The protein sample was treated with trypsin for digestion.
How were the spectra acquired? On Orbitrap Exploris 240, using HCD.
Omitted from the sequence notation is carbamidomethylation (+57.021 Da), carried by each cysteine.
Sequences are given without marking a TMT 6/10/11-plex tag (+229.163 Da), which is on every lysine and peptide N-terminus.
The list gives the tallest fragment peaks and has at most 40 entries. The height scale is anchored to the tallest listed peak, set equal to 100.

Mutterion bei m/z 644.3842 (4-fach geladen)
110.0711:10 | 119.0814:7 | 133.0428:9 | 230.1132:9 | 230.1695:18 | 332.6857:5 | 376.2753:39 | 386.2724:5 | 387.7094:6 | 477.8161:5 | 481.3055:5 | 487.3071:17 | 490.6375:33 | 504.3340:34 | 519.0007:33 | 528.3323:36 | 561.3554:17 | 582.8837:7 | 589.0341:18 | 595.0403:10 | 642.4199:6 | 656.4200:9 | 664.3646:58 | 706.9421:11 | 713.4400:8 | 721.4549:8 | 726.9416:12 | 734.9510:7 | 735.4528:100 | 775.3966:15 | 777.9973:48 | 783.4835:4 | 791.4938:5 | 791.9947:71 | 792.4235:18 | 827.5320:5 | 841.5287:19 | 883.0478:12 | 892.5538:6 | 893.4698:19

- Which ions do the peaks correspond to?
  - 376.2753: y1 +K
- 504.3340: y2 +Q
- 664.3646: y3 +C
- 332.6857: y3^2+
- 792.4235: y4 +Q
- 893.4698: y5 +T
- 386.2724: b1 +R
- 477.8161: b4^2+ +PNK
- 582.8837: b6^2+ +PL
- 656.4200: b7^2+ +F
- 706.9421: b8^2+ +T
- 735.4528: b9^2+ +G
- 490.6375: b9^3+
- 791.9947: b10^2+ +L
- 528.3323: b10^3+
- 841.5287: b11^2+ +V
- 561.3554: b11^3+
- 595.0403: b12^3+ +T
- 487.3071: y2-NH3
- 775.3966: y4-NH3
- 726.9416: b9-NH3^2+
- 783.4835: b10-NH3^2+
- 883.0478: b12-H2O^2+
- 230.1132: int. TQ
- 133.0428: immonium C(cam)
- 230.1695: cleaved tag

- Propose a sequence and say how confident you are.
  RPNKPLFTGLVTQCQK
How sure: 0.99
Other possibilities: none close

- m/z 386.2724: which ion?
  m/z 386.2724 is labelled b1, which refers to the first residue (R), charge 1+.

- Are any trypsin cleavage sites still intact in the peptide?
  No site was missed.

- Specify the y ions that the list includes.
  y1, y2, y3, y4 and y5.

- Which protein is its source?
  NAD(P)H-hydrate epimerase (Naxe, Q8K4Z3), residues 139 to 154.